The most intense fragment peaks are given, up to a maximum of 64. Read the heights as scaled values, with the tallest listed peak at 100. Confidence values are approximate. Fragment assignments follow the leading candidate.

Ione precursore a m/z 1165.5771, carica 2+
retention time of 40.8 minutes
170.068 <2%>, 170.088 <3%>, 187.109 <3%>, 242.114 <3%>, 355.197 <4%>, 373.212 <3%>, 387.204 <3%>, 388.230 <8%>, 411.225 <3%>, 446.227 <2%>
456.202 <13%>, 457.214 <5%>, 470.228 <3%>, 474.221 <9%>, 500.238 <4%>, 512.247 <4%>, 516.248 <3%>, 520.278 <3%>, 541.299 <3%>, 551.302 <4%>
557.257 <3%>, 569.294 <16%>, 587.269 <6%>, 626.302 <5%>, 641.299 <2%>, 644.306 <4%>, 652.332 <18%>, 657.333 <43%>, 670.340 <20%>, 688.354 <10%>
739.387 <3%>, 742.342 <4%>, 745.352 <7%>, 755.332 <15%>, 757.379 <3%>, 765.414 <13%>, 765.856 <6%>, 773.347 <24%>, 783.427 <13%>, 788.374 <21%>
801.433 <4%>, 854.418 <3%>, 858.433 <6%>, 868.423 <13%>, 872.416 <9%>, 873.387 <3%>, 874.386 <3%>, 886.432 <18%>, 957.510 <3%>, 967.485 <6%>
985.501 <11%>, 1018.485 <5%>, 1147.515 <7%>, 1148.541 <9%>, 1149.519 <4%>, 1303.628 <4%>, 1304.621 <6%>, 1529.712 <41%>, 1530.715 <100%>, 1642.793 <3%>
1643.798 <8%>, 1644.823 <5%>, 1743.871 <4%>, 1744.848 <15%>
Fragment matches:
* 388.230 = y3
* 657.333 = y6
* 788.374 = y7
* 1018.485 = y9
* 1147.515 = y10
* 1303.628 = y12
* 1529.712 = y14
* 1642.793 = y15
* 872.416 = y16++
* 474.221 = b5
* 688.354 = b7
* 801.433 = b8
* 569.294 = b6-H2O
* 670.340 = b7-H2O
* 783.427 = b8-H2O
* 187.109 = a2
* 446.227 = a5
Putative peptide: DVTGTITLPEGVEMVMPGDNVR
Confidence: probable
Elemental formula: C98H164N26O35S2 | Theoretical neutral mass: 2329.1294 Da | Bond coverage: 10 of 21 | From protein: Elongation factor Tu (tuf, A0A1M6M036) | Termini: one end was not made by the enzyme | Order taken from the database: D1-T5, P9-E10, G11-V12, M14-V15, P17-D19, N20-R22

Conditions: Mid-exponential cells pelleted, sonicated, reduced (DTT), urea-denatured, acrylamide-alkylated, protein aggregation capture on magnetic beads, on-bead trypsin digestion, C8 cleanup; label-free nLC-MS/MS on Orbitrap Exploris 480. Recorded for this sample: organism: Desulfofundulus kuznetsovii; strain: TPOSR; material: cells; genotype: wild type; treatment: electron donor: lactate (control); dose: 20 mM; time: mid-exponential phase; setting: 55 °C. Proteolysis was carried out with trypsin. Precursors were fragmented using HCD; instrument: Orbitrap Exploris 480.